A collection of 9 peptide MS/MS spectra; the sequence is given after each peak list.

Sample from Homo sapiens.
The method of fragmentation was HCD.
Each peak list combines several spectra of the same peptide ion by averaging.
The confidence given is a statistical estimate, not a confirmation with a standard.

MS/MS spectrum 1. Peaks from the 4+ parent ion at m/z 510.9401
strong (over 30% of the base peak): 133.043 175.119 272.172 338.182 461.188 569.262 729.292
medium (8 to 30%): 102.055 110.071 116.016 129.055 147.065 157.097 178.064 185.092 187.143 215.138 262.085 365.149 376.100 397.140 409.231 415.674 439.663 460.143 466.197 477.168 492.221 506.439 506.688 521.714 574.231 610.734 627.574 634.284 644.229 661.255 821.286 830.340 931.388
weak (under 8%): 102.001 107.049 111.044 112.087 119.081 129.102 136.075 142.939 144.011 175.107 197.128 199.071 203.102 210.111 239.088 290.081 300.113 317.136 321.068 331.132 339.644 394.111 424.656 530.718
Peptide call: C[Carbamidomethyl]C[Carbamidomethyl]RPSC[Carbamidomethyl]C[Carbamidomethyl]ETTC[Carbamidomethyl]C[Carbamidomethyl]HPR
Confidence: confident
Alternative assignments: -
Matched peaks: 102.055 = imm. E | 110.071 = imm. H | 112.087 = imm. R-NH3 | 133.043 = a(1)+ | 157.097 = int(PS-CO) | 175.107 = int(TT-CO) | 175.119 = y(1)+ | 185.092 = int(PS) | 203.102 = int(TT) | 239.088 = b(3)++ | 262.085 = int(TC[Carbamidomethyl]) | 272.172 = y(2)+ | 290.081 = int(C[Carbamidomethyl]E) | 317.136 = int(C[Carbamidomethyl]R) | 321.068 = b(2)+ | 331.132 = b(5)++ | 365.149 = y(5)++ | 409.231 = y(3)+ | 415.674 = y(6)++ | 460.143 = b(3)-NH3+ | 466.197 = y(7)++ | 477.168 = b(3)+ | 506.439 = parent-H2O++++ | 506.688 = parent-NH3++++ | 521.714 = y(8)-H2O++ | 530.718 = y(8)++ | 569.262 = y(4)+ | 610.734 = y(9)++ | 627.574 = y(14)+++ | 644.229 = b(5)-NH3+ | 661.255 = b(5)+ | 729.292 = y(5)+ | 821.286 = b(6)+ | 830.340 = y(6)+ | 931.388 = y(7)+

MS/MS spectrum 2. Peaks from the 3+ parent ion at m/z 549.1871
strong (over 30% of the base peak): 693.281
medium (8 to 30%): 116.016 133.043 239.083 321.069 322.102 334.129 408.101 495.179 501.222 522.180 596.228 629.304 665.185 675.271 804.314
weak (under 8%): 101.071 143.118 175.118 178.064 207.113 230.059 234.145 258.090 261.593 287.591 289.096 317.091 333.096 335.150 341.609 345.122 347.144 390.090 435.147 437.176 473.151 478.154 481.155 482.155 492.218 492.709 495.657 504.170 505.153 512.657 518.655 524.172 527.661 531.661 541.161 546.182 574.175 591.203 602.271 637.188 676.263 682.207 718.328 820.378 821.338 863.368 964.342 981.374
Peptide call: C[Carbamidomethyl]C[Carbamidomethyl]SPC[Carbamidomethyl]C[Carbamidomethyl]QPTC[Carbamidomethyl]C[Carbamidomethyl]R
Confidence: confident
Alternative assignments: -
Matched peaks: 101.071 = imm. Q | 133.043 = a(1)+ | 175.118 = y(1)+ | 258.090 = int(PC[Carbamidomethyl]) | 289.096 = int(C[Carbamidomethyl]Q) | 321.069 = b(2)+ | 335.150 = y(2)+ | 345.122 = int(C[Carbamidomethyl]SP) | 347.144 = y(5)++ | 390.090 = b(3)-H2O+ | 408.101 = b(3)+ | 478.154 = y(3)-NH3+ | 495.179 = y(3)+ | 505.153 = b(4)+ | 546.182 = int(PC[Carbamidomethyl]C[Carbamidomethyl]Q) | 596.228 = y(4)+ | 637.188 = a(5)+ | 665.185 = b(5)+ | 675.271 = y(5)-H2O+ | 676.263 = y(5)-H2O+ M+1 | 693.281 = y(5)+ | 804.314 = y(6)-NH3+ | 821.338 = y(6)+ | 964.342 = y(7)-NH3+ | 981.374 = y(7)+

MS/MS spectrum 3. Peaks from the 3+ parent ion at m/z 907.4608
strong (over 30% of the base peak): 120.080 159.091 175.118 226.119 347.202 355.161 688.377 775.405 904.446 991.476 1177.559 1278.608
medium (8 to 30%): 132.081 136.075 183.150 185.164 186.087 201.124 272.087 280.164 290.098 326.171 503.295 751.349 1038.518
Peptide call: LVQGFFPQEPLSVTWSESGQGVTAR
Confidence: fairly confident
Alternative assignments: -
Matched peaks: 120.080 = imm. F | 159.091 = imm. W | 175.118 = y(1)+ | 185.164 = a(2)+ | 186.087 = int(QG) | 201.124 = int(LS) | 226.119 = int(PQ) | 347.202 = y(3)+ | 355.161 = int(PQE) | 503.295 = y(5)+ | 688.377 = y(7)+ | 775.405 = y(8)+ | 904.446 = y(9)+ | 991.476 = y(10)+ | 1177.559 = y(11)+ | 1278.608 = y(12)+

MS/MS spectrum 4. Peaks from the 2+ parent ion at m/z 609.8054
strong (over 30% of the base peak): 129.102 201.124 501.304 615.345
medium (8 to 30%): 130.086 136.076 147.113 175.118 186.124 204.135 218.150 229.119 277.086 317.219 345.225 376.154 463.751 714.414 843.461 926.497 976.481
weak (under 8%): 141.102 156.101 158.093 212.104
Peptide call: DIM[Oxidation]EVNPSLGK
Confidence: confident
Alternative assignments: -
Matched peaks: 129.102 = y(1)-H2O+ | 130.086 = y(1)-NH3+ | 147.113 = y(1)+ | 186.124 = y(2)-H2O+ | 201.124 = a(2)+ | 204.135 = y(2)+ | 212.104 = int(NP) | 229.119 = b(2)+ | 277.086 = int(M[Oxidation]E) | 317.219 = y(3)+ | 376.154 = b(3)+ | 501.304 = y(5)+ | 615.345 = y(6)+ | 714.414 = y(7)+ | 843.461 = y(8)+ | 926.497 = y(9)-CH4SO+

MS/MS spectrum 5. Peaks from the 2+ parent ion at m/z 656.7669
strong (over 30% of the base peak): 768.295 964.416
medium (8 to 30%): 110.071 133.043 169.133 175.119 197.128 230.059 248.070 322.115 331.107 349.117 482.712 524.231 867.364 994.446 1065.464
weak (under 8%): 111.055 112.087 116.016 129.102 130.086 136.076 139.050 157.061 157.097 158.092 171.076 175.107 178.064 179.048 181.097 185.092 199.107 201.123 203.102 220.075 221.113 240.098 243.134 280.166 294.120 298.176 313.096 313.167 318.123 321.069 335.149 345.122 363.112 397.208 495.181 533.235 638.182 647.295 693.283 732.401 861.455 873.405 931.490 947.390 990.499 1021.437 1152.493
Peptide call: C[Carbamidomethyl]STPVIC[Carbamidomethyl]C[Carbamidomethyl]C[Carbamidomethyl]R
Confidence: confident
Alternative assignments: -
Matched peaks: 112.087 = imm. R-NH3 | 133.043 = a(1)+ | 158.092 = y(1)-NH3+ | 169.133 = int(PV-CO) | 175.119 = y(1)+ | 181.097 = int(TP-H2O) | 197.128 = int(PV) | 199.107 = int(TP) | 220.075 = a(2)+ | 230.059 = b(2)-H2O+ | 248.070 = b(2)+ | 280.166 = int(TPV-H2O) | 298.176 = int(TPV) | 318.123 = y(2)-NH3+ | 321.069 = int(C[Carbamidomethyl]C[Carbamidomethyl]) | 331.107 = b(3)-H2O+ | 335.149 = y(2)+ | 349.117 = b(3)+ | 482.712 = y(7)++ | 495.181 = y(3)+ | 524.231 = y(8)-H2O++ | 533.235 = y(8)++ | 638.182 = y(4)-NH3+ | 768.295 = y(5)+ | 867.364 = y(6)+ | 947.390 = y(7)-NH3+ | 964.416 = y(7)+ | 1065.464 = y(8)+ | 1152.493 = y(9)+

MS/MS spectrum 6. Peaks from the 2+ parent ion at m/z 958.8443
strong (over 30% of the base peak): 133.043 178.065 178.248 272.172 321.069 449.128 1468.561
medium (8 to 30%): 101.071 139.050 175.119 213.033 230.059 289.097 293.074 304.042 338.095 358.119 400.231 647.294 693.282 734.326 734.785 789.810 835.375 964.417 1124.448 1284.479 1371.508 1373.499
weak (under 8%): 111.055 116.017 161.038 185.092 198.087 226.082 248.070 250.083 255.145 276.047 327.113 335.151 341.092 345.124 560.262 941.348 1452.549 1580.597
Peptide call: C[Carbamidomethyl]C[Carbamidomethyl]QPSC[Carbamidomethyl]C[Carbamidomethyl]ETSSC[Carbamidomethyl]QPR
Confidence: confident
Alternative assignments: -
Matched peaks: 101.071 = imm. Q | 133.043 = a(1)+ | 175.119 = y(1)+ | 185.092 = int(PS) | 230.059 = int(SC[Carbamidomethyl]-H2O) | 248.070 = int(SC[Carbamidomethyl]) | 255.145 = y(2)-NH3+ | 272.172 = y(2)+ | 289.097 = int(C[Carbamidomethyl]Q) | 293.074 = a(2)+ | 321.069 = b(2)+ | 327.113 = int(PSC[Carbamidomethyl]-H2O) | 345.124 = int(PSC[Carbamidomethyl]) | 400.231 = y(3)+ | 449.128 = b(3)+ | 560.262 = y(4)+ | 647.294 = y(5)+ | 734.326 = y(6)+ | 734.785 = y(12)++ | 789.810 = y(13)-H2O++ | 835.375 = y(7)+ | 964.417 = y(8)+ | 1124.448 = y(9)+ | 1284.479 = y(10)+ | 1371.508 = y(11)+ | 1468.561 = y(12)+

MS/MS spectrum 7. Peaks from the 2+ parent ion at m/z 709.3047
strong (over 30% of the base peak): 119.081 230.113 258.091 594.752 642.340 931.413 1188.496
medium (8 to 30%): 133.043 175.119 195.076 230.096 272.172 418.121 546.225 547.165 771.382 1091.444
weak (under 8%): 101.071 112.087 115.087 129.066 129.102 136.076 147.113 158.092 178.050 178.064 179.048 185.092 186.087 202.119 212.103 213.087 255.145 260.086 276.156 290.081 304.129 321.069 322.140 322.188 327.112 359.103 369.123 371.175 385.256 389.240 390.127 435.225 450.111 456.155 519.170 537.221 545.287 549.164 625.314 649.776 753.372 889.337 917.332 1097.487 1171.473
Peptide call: TQPC[Carbamidomethyl]C[Carbamidomethyl]EPC[Carbamidomethyl]LPR
Confidence: confident
Alternative assignments: -
Matched peaks: 101.071 = imm. Q | 112.087 = imm. R-NH3 | 133.043 = imm. C(cam) | 158.092 = y(1)-NH3+ | 175.119 = y(1)+ | 202.119 = a(2)+ | 212.103 = b(2)-H2O+ | 213.087 = b(2)-NH3+ | 230.096 = int(PC[Carbamidomethyl]-CO) | 230.113 = b(2)+ | 255.145 = y(2)-NH3+ | 258.091 = int(PC[Carbamidomethyl]) | 272.172 = y(2)+ | 290.081 = int(C[Carbamidomethyl]E) | 321.069 = int(C[Carbamidomethyl]C[Carbamidomethyl]) | 371.175 = int(PC[Carbamidomethyl]L) | 385.256 = y(3)+ | 418.121 = int(PC[Carbamidomethyl]C[Carbamidomethyl]) | 450.111 = int(C[Carbamidomethyl]C[Carbamidomethyl]E) | 537.221 = y(8)-H2O++ | 545.287 = y(4)+ | 546.225 = y(8)++ | 547.165 = int(PC[Carbamidomethyl]C[Carbamidomethyl]E) | 594.752 = y(9)++ | 625.314 = y(5)-NH3+ | 642.340 = y(5)+ | 649.776 = y(10)-H2O++ | 753.372 = y(6)-H2O+ | 771.382 = y(6)+ | 931.413 = y(7)+ | 1091.444 = y(8)+ | 1171.473 = y(9)-NH3+ | 1188.496 = y(9)+

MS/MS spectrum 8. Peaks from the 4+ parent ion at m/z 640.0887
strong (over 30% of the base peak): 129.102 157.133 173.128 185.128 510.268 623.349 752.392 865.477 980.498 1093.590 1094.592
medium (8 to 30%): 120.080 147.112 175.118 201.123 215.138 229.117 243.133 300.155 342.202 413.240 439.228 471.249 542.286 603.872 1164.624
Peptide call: REYQELM[Oxidation]SVKLALDIEIATYR
Confidence: fairly confident
Alternative assignments: -
Matched peaks: 157.133 = int(LA-CO) | 175.118 = y(1)+ | 185.128 = int(LA) | 201.123 = int(LD-CO) | 215.138 = int(EL-CO) | 229.117 = int(LD) | 243.133 = int(EL) | 300.155 = int(ALD) | 342.202 = int(LDI) | 413.240 = int(LALD) | 439.228 = y(3)+ | 471.249 = int(LDIE) | 510.268 = y(4)+ | 623.349 = y(5)+ | 752.392 = y(6)+ | 865.477 = y(7)+ | 980.498 = y(8)+ | 1093.590 = y(9)+ | 1094.592 = y(9)+ M+1 | 1164.624 = y(10)+

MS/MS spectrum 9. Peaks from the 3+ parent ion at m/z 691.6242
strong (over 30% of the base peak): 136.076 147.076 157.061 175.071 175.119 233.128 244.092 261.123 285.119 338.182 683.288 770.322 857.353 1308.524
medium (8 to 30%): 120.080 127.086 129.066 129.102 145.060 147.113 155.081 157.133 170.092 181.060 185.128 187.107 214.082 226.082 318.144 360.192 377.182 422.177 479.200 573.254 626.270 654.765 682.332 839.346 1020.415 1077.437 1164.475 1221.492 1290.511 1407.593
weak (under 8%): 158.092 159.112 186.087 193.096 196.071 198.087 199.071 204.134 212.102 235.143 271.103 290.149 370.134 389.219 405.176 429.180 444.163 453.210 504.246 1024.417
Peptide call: SSSSGPYVSGSGYSSGFGHHE
Confidence: confident
Alternative assignments: -
Matched peaks: 120.080 = imm. F | 127.086 = int(GP-CO) | 136.076 = imm. Y | 145.060 = int(SG) | 147.076 = a(2)+ | 155.081 = int(GP) | 157.061 = b(2)-H2O+ | 159.112 = int(VS-CO) | 175.071 = b(2)+ | 187.107 = int(VS) | 233.128 = int(PY-CO) | 244.092 = b(3)-H2O+ | 261.123 = int(PY) | 285.119 = y(2)+ | 318.144 = int(GPY) | 360.192 = int(PYV) | 405.176 = int(SGPY) | 422.177 = y(3)+ | 429.180 = y(8)++ | 479.200 = y(4)+ | 504.246 = int(PYVSG) | 626.270 = y(5)+ | 654.765 = y(13)++ | 683.288 = y(6)+ | 770.322 = y(7)+ | 839.346 = y(8)-H2O+ | 857.353 = y(8)+ | 1020.415 = y(9)+ | 1077.437 = y(10)+ | 1164.475 = y(11)+ | 1221.492 = y(12)+ | 1290.511 = y(13)-H2O+ | 1308.524 = y(13)+ | 1407.593 = y(14)+